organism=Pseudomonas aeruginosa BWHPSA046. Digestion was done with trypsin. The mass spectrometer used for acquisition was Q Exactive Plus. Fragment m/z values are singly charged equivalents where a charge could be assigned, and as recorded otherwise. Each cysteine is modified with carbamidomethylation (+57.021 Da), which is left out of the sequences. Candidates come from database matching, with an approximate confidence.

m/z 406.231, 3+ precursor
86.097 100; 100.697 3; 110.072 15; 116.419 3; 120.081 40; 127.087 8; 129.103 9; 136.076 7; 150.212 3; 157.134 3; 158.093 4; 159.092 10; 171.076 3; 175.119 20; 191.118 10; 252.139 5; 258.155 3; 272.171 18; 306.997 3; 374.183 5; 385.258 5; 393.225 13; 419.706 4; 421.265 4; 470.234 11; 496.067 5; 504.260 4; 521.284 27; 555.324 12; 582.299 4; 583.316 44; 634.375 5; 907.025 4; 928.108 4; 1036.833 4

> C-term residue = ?
Arginine, R.

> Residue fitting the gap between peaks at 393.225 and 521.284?
A difference of 128.059 is observed; it matches glutamine (Q), residue mass 128.059.

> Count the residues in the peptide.
It has 10 residues.

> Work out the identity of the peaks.
175.119 -> y1, 393.225 -> y3, 521.284 -> y4, 634.375 -> y5, 470.234 -> b4, 583.316 -> b5, 158.093 -> y1-NH3, 504.260 -> y4-NH3, 555.324 -> a5, 86.097 -> immonium L/I, 120.081 -> immonium F

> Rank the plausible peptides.
1. SREPLIQAFR [0.99]

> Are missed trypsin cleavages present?
Number missed: 1, directly after R2.

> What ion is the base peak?
m/z 86.097 is assigned as immonium L/I, that is, the immonium ion of leucine or isoleucine.

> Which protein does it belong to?
HTH lysR-type domain-containing protein (ALP65_02639, A0A3M5DDC2), residues 294 to 303 (other genes whose proteins hold it: 2).